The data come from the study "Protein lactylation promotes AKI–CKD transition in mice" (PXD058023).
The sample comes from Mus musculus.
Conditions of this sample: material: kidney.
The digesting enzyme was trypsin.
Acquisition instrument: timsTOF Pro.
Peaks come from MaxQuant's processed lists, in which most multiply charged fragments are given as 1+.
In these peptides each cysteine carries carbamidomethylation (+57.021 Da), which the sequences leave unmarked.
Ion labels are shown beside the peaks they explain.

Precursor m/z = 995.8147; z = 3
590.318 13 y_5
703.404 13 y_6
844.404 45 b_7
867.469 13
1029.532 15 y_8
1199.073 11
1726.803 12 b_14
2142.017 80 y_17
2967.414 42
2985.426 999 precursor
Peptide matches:
1. LATDK[+86.0368]NDPHLCDFIETYYLSEQVK | unlikely, 35%